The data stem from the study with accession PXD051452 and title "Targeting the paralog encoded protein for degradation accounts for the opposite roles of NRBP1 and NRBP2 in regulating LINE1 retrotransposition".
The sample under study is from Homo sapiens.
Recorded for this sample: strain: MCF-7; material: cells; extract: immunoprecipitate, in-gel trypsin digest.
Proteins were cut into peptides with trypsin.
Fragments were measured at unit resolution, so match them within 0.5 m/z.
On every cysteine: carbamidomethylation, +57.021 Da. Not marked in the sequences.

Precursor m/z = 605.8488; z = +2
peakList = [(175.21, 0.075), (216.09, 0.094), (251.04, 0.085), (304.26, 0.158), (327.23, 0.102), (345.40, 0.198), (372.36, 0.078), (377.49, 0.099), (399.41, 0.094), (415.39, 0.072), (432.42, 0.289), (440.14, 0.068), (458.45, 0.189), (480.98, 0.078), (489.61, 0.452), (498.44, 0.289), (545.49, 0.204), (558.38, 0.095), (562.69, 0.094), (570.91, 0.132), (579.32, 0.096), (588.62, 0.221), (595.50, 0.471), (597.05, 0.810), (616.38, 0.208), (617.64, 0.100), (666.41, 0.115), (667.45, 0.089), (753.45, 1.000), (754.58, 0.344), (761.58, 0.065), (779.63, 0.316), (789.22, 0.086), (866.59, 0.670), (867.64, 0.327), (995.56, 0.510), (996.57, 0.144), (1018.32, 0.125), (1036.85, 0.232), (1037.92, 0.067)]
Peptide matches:
  SKELHAIKER 99%
Modifications: none
Theoretical neutral mass: 1209.6830 Da
Precursor error: +0.1 ppm
Intensity explained: 86%
Backbone bonds with an ion: 9 of 9
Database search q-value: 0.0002
Protein: Probable ATP-dependent RNA helicase DDX23 (DDX23, Q9BUQ8)
Precursor neutral mass: 1209.683 Da
Residues whose order the peaks leave open: none
Peak identities: 175.21 y1; 216.09 b2; 304.26 y2; 327.23 b3-H2O; 345.40 b3; 377.49 y6 2+; 415.39 y3-NH3; 432.42 y3; 440.14 b4-H2O; 458.45 b4; 489.61 y8-H2O 2+; 498.44 y8 2+; 545.49 y4; 562.69 y9 2+; 595.50 b5; 597.05 p-H2O 2+; 616.38 y5; 666.41 b6; 753.45 y6; 754.58 y6 M+1; 761.58 b7-H2O; 779.63 b7; 866.59 y7; 867.64 y7 M+1; 995.56 y8; 996.57 y8 M+1; 1036.85 b9; 1037.92 b9 M+1